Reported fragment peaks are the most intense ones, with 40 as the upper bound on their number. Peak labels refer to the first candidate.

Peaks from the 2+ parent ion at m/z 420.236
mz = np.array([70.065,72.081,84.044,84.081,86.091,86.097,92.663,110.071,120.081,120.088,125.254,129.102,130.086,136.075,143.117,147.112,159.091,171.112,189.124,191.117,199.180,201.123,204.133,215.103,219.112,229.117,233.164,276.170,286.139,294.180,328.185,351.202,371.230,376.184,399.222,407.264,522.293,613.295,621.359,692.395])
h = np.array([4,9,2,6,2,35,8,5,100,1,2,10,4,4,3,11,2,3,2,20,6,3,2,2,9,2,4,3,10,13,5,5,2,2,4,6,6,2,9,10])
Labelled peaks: 147.112 [y1 +K], 294.180 [y2 +F], 407.264 [y3 +L], 522.293 [y4 +D], 621.359 [y5 +V], 692.395 [y6 +A], 219.112 [b2 +FA], 129.102 [y1-H2O], 130.086 [y1-NH3], 276.170 [y2-H2O], 191.117 [a2], 143.117 [internal AV-CO], 171.112 [internal AV], 201.123 [internal DL-CO], 215.103 [internal VD], 229.117 [internal DL], 286.139 [internal AVD], 328.185 [internal VDL], 376.184 [internal DLF], 399.222 [internal AVDL], 72.081 [immonium V], 84.081 [immonium K-NH3], 86.097 [immonium L/I], 120.081 [immonium F]
Best hit: FAVDLFK [98%]
Mods: none | Bond coverage: 6 of 6 | Taxon: Homo sapiens | Neutral mass: 838.457 Da | Termini: one end was not made by the enzyme | Order taken from the database: none

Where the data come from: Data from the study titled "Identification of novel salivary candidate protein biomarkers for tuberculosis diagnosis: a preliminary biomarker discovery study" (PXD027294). The sample derives from Homo sapiens. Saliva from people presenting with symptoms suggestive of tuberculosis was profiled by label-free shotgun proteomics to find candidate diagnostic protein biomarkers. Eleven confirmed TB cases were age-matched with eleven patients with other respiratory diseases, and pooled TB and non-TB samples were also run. The sample: material: saliva. The enzyme used for digestion was trypsin. Instrument: Q Exactive, HCD.